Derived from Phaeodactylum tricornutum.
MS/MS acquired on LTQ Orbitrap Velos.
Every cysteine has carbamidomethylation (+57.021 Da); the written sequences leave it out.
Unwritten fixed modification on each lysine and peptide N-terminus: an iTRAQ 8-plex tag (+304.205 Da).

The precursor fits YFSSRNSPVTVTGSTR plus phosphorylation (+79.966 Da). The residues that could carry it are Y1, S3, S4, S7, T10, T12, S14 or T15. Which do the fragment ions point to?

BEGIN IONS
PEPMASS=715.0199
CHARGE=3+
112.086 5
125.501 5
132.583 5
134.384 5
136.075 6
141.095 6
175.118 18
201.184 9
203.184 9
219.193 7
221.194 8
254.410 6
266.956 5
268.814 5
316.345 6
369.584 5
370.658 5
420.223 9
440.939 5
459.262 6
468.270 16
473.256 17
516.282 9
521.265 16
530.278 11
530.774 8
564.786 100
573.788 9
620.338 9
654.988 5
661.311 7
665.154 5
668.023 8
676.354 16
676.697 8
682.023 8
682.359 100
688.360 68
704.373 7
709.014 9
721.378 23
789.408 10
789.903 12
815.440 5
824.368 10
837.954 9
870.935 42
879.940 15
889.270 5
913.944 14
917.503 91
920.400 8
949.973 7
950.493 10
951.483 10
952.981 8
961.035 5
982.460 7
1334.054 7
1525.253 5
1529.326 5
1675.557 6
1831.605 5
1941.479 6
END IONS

S7 is the modified position, so the peptide reads YFSSRNS(ph)PVTVTGSTR. Checked against b5++ at 473.256 and b6++ at 530.278: S7 fits, no fit for S4. Looking at y9++ at 459.262, y7+ at 721.378 and y9+ at 917.503, the match is with S7, not with T10. Localization to S7 is in line with b5++ at 473.256 and b6++ at 530.278; localization to S3 is not.

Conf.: almost certain
Fragment assignments:
175.118	y1+
420.223	y4+
521.265	y5+
620.338	y6+
721.378	y7+
917.503	y9+
459.262	y9++
468.270	b1+
789.408	b4+
473.256	b5++
530.278	b6++
564.786	b7-H3PO4++
682.359	parent-H3PO4+++
709.014	parent-H2O+++
112.086	R-NH3 immonium
136.075	Y immonium
530.774	b6++ iso1